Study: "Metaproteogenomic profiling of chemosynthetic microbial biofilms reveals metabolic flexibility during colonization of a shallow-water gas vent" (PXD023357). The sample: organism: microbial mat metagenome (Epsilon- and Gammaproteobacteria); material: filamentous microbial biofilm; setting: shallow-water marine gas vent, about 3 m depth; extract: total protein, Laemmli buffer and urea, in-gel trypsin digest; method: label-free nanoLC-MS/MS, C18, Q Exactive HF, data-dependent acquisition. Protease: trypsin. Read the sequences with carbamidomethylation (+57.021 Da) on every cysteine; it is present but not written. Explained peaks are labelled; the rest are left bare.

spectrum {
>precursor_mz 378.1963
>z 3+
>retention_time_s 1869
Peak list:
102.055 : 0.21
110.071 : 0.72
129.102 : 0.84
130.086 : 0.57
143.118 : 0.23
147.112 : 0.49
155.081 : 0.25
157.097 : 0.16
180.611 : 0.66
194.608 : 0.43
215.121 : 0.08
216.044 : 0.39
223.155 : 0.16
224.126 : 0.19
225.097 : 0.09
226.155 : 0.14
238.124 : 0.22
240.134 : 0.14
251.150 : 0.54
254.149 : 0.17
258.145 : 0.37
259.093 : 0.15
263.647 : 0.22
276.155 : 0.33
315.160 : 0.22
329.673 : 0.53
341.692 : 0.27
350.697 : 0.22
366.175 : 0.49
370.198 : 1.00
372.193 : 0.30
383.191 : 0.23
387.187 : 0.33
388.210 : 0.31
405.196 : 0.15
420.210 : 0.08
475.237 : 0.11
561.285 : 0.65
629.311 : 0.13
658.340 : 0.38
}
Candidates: no reliable match
Precursor neutral mass: 1131.567 Da